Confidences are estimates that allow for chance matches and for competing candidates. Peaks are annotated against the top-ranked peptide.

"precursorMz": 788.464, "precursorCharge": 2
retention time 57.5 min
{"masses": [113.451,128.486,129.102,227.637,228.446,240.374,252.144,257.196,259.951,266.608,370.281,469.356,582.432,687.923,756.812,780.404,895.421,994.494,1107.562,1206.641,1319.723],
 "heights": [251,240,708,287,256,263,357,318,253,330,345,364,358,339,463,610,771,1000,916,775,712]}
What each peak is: 257.196 is b2; 370.281 is b3; 469.356 is b4; 582.432 is b5; 780.404 is y7; 895.421 is y8; 994.494 is y9; 1107.562 is y10; 1206.641 is y11; 1319.723 is y12
Plausible peptides:
1) KKLVLVDGNSLAYR (confidence 90%)
Modifications: none; Protein's organism: Bacillus atrophaeus; Observed mass: 1574.913 Da; Residues whose order the peaks leave open: G8-R14

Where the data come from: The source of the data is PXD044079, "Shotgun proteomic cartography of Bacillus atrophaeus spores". Species of origin: Bacillus atrophaeus ATCC 9372. Protease for the digest: trypsin. Data acquired on Q Exactive HF.